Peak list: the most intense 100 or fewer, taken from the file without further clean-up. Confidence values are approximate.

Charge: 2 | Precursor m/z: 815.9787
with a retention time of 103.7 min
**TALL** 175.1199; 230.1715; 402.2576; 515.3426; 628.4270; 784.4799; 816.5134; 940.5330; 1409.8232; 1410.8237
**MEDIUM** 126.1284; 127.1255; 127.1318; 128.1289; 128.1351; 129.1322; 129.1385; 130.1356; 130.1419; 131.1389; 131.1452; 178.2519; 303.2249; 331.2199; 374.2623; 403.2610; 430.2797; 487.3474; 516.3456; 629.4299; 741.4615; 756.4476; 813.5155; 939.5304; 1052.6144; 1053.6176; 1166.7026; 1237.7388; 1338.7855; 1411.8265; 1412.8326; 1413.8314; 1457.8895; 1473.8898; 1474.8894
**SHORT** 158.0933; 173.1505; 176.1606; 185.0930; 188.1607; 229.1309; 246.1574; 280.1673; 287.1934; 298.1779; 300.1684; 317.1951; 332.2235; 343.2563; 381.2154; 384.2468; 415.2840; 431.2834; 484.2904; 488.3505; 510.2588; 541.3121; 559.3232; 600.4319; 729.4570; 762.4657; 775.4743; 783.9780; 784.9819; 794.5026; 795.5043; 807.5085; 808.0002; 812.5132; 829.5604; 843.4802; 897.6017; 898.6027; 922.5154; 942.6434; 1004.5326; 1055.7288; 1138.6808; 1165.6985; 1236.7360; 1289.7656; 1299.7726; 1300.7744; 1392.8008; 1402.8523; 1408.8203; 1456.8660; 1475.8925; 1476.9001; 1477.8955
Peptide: [+229.1629]-TALLPSIM[+15.9949]EIAAR
Confidence: very strong, 99%
Mods: a TMT 6/10/11-plex tag on the N-terminus and oxidation on M8; Chemical formula: C69[13C]4H128N17[15N]O21S; Intensity explained: 53%; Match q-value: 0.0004; Protein match: Phenylalanine--tRNA ligase beta subunit (pheT, B8G0L9); Position in protein: 552-564; Observed mass: 1629.943 Da
Ion assignments:
126.13  reporter
127.13  reporter
127.13  reporter
128.13  reporter
128.14  reporter
129.13  reporter
129.14  reporter
130.14  reporter
130.14  reporter
131.14  reporter
131.15  reporter
158.09  y1-NH3
175.12  y1
229.13  y2-NH3
230.17  intact tag
246.16  y2
280.17  int LPS-H2O
298.18  int LPS
300.17  y3-NH3
303.22  a1
317.20  y3
331.22  b1
332.22  b1 M+1
374.26  a2
384.25  b2-H2O
402.26  b2
403.26  b2 M+1
430.28  y4
431.28  y4 M+1
487.35  a3
488.35  a3 M+1
515.34  b3
516.35  b3 M+1
541.31  y5-H2O
559.32  y5
600.43  a4
628.43  b4
629.43  b4 M+1
783.98  p-CH4SO^2+
794.50  b6-H2O
812.51  b6
939.53  y9-CH4SO
1052.61  y10-CH4SO
1165.70  y11-CH4SO
1236.74  y12-CH4SO
Probably co-isolated: [+229.1629]-LK[+229.1629]EILSSLDR, charge 2, m/z 816.51; its peaks: b3 829.56, b4 942.64, b5 1055.73, y9 1289.77

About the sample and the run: This sample is of Desulfitobacterium hafniense DCB-2 origin. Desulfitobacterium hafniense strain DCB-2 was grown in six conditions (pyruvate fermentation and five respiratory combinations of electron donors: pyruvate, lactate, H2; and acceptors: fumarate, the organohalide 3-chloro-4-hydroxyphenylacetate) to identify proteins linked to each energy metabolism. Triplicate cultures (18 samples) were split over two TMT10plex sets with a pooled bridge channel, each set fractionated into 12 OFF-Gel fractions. The sample: strain: DCB-2; material: cells; extract: OFF-Gel peptide fraction; fraction: 07. Proteins were proteolysed with trypsin. Note that the data were acquired on Orbitrap Fusion Lumos with HCD fragmentation.